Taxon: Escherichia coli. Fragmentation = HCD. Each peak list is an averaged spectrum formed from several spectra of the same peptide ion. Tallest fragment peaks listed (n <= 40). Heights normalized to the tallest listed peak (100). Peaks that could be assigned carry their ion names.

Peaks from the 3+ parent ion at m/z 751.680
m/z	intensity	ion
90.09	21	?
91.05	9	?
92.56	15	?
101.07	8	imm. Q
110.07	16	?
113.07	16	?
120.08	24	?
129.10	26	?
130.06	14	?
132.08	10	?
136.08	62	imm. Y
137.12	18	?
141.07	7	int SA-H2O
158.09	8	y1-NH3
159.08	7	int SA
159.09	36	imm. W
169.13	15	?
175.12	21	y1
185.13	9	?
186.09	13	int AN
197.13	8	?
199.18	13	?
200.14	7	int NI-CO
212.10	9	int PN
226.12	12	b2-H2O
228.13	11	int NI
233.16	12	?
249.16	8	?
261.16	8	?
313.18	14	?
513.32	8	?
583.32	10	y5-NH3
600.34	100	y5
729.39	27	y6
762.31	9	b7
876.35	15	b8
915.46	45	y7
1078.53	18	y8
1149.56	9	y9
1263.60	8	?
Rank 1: DKCEQSANIN[Deamidated]AYWEPNTLR, favoured, 80%; DKCEQSAN[Deamidated]INAYWEPNTLR, outside chance, 10%
The fragments leave the site open.
From protein: UPF0482 protein YnfB (ynfB, P76170); Location: 83-101; Organism: Escherichia coli